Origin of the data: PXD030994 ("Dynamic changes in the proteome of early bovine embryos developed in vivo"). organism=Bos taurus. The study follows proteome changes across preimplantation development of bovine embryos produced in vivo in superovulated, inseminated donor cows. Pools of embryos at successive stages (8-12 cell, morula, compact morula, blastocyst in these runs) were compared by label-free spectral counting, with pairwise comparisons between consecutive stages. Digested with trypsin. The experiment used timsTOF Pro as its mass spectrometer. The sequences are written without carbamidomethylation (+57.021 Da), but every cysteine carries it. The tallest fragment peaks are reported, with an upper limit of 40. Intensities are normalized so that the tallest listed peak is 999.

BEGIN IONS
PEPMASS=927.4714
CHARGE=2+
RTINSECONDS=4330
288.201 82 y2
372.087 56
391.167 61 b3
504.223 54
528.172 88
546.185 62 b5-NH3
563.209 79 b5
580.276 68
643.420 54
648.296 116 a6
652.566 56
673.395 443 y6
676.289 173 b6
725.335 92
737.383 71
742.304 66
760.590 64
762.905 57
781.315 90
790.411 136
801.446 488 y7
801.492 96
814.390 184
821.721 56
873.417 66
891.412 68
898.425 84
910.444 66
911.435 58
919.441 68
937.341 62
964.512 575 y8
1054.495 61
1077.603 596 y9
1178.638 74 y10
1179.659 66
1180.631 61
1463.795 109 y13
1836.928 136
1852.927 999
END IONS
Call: FQDGDLTLYQSNAILR (99%)
Molecular formula: C82H128N22O27 | Mass error: -2.0 ppm | Matched intensity: 48% | Bonds covered: 8 of 15 | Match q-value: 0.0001